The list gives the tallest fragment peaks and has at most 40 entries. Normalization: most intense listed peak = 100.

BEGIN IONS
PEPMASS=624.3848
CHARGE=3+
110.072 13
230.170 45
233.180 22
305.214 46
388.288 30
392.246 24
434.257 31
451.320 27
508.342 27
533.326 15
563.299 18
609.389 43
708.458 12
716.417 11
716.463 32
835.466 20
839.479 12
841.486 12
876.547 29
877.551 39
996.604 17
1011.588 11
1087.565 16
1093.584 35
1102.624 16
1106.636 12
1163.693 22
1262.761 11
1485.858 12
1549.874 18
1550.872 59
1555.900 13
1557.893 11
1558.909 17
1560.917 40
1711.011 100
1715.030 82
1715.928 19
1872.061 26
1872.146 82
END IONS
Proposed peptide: [+304.2071]-Q[+0.9840]EK[+304.2071]PAVTGK[+304.2071] (prob. 0.99)
Error: -1.1 ppm
Explained intensity: 24%
Bond coverage: 7 of 8
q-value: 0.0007
From protein: Heat shock protein beta-6 (HSPB6, A0A9F2QYC3)
Location: 161-169
Observed mass: 1870.133 Da
Residues whose order the peaks leave open: P4-A5
Peak assignments:
mz,ion
451.320,y1+
508.342,y2+
609.389,y3+
708.458,y4+
876.547,y6+
434.257,b1+
563.299,b2+
1163.693,b5+
1262.761,b6+
305.214,tag ion

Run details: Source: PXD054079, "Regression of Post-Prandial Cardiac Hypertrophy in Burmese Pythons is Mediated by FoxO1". The sample under study is from Python bivittatus. Sample conditions: material: heart ventricle tissue; mixed: pooled feeding timepoints (TMT multiplex). Digested with trypsin. What were the spectra measured on? Q Exactive HF-X. The peak lists were processed by MaxQuant, which moves fragments of known charge to their 1+ m/z.